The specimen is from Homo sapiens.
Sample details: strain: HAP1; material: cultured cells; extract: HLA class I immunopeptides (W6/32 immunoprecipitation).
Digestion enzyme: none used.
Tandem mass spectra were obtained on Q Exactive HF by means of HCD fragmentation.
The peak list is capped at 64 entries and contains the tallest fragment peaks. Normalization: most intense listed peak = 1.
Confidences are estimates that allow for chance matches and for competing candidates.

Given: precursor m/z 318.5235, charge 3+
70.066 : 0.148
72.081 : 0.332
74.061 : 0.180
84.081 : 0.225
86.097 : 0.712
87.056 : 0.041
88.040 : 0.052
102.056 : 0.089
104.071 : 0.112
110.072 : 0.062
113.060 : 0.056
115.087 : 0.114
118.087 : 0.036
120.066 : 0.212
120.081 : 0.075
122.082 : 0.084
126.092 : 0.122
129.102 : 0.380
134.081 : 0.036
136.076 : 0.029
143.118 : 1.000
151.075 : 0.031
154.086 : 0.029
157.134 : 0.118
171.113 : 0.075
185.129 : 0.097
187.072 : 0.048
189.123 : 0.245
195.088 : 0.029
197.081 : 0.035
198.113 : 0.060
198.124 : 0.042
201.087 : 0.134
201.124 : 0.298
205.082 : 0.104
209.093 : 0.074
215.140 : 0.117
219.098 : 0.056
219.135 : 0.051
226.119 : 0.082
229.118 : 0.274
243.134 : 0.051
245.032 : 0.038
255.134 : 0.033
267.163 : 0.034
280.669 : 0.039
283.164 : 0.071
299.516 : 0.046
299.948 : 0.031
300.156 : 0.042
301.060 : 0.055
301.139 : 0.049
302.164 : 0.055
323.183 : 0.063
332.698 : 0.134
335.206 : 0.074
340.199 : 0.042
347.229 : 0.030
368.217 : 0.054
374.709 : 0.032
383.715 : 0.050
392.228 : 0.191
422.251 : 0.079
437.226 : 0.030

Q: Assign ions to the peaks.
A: 120.066 y1 +T; 219.135 y2 +V; 347.229 y3 +K; 335.206 y6++ +KGH; 392.228 y7++ +N; 299.516 y8+++ +L; 171.113 b2 +GL; 368.217 b7++; 102.056 y1-H2O; 201.124 y2-H2O; 383.715 y7-NH3++; 198.124 b4-H2O++; 143.118 a2; 195.088 int. GH; 323.183 int. KGH; 422.251 int. GHKV; 437.226 int. NKGH; 72.081 immonium V; 74.061 immonium T; 84.081 immonium K-NH3; 86.097 immonium L/I; 87.056 immonium N; 110.072 immonium H

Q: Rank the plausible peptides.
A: GLNKGHKVT
Conf.: very high, 98%